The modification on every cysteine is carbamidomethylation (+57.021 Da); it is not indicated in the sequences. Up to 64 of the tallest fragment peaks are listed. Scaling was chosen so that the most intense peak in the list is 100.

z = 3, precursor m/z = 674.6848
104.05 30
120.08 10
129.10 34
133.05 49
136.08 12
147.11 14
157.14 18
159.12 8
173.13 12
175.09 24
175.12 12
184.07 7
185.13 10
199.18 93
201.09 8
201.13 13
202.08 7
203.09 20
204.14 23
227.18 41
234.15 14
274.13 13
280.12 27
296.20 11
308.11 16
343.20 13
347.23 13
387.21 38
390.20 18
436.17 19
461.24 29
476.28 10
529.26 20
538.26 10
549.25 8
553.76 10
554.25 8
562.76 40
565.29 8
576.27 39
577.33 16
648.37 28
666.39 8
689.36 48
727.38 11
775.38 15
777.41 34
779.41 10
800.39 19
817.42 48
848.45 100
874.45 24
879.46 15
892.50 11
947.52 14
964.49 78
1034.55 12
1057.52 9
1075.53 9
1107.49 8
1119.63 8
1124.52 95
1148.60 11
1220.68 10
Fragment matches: y8 (848.45), y1-H2O (129.10), y7 (777.41), immonium M (104.05), y6 (648.37), a2 (175.09), b8 (874.45), b2 (203.09), b10-H2O++ (529.26), y5 (577.33), b7 (775.38), y9 (947.52), y2 (234.15), y1 (147.11), y3 (347.23), y10 (1034.55), y11 (1148.60), b10++ (538.26), y4 (476.28), b10-H2O (1057.52), b10 (1075.53)
Likeliest peptide: MAN[+0.9840]KTDLVNSVAEATELSK 95%
Mods: deamidation on N3 | Formula: C84H144N22O33S | Calculated mass: 2020.9987 Da | Bonds covered: 13 of 18 | Observed mass: 2021.033 Da

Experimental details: Experimental condition: material: bacterial cells; medium: meat simulation medium; time: exponential growth phase. Enzyme used for proteolysis: trypsin. How were the spectra acquired? On Q Exactive HF-X, using HCD.